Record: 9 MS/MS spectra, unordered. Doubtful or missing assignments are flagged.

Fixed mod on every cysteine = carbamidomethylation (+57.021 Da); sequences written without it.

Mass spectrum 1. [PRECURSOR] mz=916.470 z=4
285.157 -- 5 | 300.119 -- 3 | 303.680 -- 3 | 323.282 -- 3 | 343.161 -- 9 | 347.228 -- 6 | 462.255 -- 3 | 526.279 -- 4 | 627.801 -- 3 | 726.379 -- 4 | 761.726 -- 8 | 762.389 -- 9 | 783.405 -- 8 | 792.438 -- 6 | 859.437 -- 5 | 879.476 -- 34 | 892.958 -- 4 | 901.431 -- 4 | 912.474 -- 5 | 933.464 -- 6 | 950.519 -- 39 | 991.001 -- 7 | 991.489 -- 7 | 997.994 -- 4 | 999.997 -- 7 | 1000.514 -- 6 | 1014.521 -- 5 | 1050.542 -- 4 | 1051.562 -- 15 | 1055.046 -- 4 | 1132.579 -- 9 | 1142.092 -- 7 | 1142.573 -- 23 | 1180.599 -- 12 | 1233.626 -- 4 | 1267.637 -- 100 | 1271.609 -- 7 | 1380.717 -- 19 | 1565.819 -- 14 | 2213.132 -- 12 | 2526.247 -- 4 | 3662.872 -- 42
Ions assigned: none
Interpretation: none found
Neutral mass: 3661.851 Da

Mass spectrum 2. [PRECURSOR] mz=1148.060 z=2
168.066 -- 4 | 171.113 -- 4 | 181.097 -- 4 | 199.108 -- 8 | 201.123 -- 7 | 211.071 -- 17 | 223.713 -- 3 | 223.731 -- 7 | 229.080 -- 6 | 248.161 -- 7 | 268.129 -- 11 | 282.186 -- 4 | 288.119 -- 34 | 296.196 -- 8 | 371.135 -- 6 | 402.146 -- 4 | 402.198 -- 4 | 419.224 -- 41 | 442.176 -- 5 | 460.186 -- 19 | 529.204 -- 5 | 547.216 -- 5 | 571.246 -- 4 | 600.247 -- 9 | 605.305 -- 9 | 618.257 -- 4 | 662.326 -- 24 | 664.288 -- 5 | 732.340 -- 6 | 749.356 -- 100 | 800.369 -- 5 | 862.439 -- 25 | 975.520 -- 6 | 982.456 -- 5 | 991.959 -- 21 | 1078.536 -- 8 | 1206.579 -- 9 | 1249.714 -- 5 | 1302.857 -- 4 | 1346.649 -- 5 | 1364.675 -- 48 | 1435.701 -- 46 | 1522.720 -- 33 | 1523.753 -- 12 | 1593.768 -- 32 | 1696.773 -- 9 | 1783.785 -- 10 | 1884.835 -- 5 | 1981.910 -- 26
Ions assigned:
605.305	y5
662.326	y6
749.356	y7
732.340	y7-NH3
Interpretation: MDFVPKICPKCLGSGLDMAR
Estimated confidence: 40%
Other possibilities: nothing close
Neutral mass: 2294.105 Da

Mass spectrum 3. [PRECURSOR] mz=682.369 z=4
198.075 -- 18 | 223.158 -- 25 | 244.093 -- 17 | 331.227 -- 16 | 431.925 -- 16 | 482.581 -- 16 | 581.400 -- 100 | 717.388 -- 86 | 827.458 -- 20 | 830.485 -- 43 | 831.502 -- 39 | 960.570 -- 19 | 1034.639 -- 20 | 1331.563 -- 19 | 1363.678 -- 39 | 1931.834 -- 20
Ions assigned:
830.485	y7
244.093	b3
Interpretation: EGGIGIIHRFMTIEDQVDEVLKVK
Estimated confidence: 60%
Other possibilities: nothing close
Neutral mass: 2725.447 Da

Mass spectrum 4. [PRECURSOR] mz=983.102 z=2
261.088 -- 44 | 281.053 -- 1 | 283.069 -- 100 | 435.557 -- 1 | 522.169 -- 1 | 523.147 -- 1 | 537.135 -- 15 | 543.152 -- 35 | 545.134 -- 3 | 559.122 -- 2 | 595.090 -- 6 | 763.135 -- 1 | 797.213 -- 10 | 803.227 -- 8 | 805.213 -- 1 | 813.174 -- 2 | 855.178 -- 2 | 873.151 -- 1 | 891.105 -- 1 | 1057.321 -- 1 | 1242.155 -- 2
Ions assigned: none
Interpretation: unknown
Neutral mass: 1964.189 Da

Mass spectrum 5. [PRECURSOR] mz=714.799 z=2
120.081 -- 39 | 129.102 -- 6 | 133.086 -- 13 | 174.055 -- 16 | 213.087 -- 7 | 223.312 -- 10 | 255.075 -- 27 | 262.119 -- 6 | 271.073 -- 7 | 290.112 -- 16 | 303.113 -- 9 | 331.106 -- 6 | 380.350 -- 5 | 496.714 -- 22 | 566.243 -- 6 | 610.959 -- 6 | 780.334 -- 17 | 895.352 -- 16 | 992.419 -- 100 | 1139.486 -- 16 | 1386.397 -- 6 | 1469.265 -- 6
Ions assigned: none
Interpretation: no peptide assigned
Neutral mass: 1427.583 Da

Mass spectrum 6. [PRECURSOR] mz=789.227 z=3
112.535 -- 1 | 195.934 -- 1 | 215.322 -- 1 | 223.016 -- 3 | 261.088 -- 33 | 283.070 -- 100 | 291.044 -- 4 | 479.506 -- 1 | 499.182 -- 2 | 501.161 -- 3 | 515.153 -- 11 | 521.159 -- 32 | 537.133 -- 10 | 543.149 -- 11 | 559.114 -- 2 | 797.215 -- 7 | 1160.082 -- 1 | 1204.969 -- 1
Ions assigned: none
Interpretation: no peptide assigned
Neutral mass: 2364.659 Da

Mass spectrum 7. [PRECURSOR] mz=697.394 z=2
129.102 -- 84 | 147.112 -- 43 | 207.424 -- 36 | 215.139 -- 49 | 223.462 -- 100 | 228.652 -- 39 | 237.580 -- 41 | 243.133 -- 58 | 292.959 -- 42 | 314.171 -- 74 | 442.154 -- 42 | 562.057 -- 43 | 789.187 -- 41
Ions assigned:
147.112	y1
243.133	b2
314.171	b3
129.102	y1-H2O
215.139	a2
Interpretation: LEAAGHAVLNTGLK
Estimated confidence: 60%
Other possibilities: nothing close
Neutral mass: 1392.773 Da

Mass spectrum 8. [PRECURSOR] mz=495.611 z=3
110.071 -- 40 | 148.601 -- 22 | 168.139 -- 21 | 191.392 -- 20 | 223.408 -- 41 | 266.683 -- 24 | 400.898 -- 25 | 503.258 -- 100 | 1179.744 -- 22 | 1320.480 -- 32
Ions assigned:
503.258	y5
Interpretation: QRTGILELAPSSGR
Estimated confidence: 60%
Other possibilities: nothing close
Neutral mass: 1483.811 Da

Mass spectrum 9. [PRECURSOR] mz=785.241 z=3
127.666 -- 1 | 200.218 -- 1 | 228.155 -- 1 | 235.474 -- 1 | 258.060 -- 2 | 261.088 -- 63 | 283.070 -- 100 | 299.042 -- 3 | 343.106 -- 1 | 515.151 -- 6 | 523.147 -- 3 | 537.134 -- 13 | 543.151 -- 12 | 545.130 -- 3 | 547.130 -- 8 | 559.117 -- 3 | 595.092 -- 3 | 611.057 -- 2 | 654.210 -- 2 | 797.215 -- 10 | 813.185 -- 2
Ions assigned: none
Interpretation: none found
Neutral mass: 2352.701 Da

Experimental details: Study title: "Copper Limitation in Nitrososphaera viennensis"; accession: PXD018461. Sample source (organism): Nitrososphaera viennensis EN76. Enzyme: trypsin. The mass spectrometer used for acquisition was Q Exactive Plus. Note that fragments of known charge are reported as if singly charged.